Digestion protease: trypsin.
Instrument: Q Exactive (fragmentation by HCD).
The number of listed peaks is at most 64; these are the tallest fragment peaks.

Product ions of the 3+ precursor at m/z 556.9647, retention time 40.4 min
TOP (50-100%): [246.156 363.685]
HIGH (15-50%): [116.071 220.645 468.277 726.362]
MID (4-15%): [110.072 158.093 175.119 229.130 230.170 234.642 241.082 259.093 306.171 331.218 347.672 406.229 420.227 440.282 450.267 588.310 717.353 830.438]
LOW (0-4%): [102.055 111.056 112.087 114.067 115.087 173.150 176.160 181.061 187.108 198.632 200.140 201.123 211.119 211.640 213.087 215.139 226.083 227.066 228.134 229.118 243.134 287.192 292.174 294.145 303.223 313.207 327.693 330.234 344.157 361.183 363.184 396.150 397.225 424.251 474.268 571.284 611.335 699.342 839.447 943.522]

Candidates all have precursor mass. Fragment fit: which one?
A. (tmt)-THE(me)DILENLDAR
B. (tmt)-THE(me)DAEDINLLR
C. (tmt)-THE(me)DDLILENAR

Choice A ((tmt)-THE(me)DILENLDAR). Totals of matched b and y ions: 17 for A, 9 for B and 10 for C.

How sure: highly likely, 90%
Assignments:
363.685  b4^2
246.156  y2
468.277  b2
726.362  b4
175.119  y1
331.218  b1
306.171  b3^2
588.310  y5
234.642  b2^2
717.353  y6
230.170  cleaved tag
440.282  a2
830.438  y7
110.072  imm H
158.093  y1-NH3
229.130  y2-NH3
241.082  int. E(me)D-H2O
420.227  b5^2
259.093  int. E(me)D
450.267  b2-H2O
361.183  y3
611.335  b3
201.123  int. DI-CO
699.342  y6-H2O
839.447  b5
571.284  y5-NH3
243.134  int. LE
215.139  int. LE-CO
303.223  a1
228.134  int. NL
200.140  int. NL-CO
112.087  imm R-NH3
474.268  y4
943.522  y8
102.055  imm E
344.157  y3-NH3
396.150  int. HE(me)D
229.118  int. DI